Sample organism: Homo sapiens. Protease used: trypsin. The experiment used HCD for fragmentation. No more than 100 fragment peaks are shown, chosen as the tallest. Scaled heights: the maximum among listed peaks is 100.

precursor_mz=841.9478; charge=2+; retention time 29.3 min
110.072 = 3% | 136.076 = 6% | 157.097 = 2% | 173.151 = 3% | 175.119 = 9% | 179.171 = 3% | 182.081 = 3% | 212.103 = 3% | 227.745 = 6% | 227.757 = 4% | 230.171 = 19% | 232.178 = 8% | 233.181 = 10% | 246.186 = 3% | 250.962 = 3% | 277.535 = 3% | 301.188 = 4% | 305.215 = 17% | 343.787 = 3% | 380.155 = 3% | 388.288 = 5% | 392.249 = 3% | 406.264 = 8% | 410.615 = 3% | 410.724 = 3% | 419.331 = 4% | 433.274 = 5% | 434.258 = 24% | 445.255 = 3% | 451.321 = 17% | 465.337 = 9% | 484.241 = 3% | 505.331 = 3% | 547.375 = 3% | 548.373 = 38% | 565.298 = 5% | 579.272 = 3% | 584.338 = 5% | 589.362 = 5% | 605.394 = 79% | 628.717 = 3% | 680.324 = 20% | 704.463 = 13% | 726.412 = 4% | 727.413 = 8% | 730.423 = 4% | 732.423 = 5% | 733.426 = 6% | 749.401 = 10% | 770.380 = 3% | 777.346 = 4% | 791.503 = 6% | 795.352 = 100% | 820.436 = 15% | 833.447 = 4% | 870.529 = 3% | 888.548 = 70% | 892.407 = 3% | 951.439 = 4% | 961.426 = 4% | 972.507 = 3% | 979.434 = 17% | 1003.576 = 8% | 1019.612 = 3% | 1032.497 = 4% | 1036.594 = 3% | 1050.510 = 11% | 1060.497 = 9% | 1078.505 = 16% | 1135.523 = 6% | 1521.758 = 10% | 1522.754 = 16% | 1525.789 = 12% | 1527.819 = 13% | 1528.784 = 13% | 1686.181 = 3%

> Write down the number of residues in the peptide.
10 residues long.

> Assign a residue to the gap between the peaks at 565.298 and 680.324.
gap=115.026; residue=aspartate (D); residue mass=115.027

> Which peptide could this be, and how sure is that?
[TMTpro]-EMDDPSVGPK[TMTpro]
Match probability: 0.99

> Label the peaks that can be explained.
157.097  internal VG
305.215  intact tag
406.264  a1
434.258  b1
451.321  y1
548.373  y2
565.298  b2
605.394  y3
680.324  b3
704.463  y4
777.346  b4-H2O
791.503  y5
795.352  b4
888.548  y6
892.407  b5
951.439  a6
961.426  b6-H2O
979.434  b6
1003.576  y7
1050.510  a7
1060.497  b7-H2O
1078.505  b7
1135.523  b8

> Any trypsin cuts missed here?
Missed cleavages: none.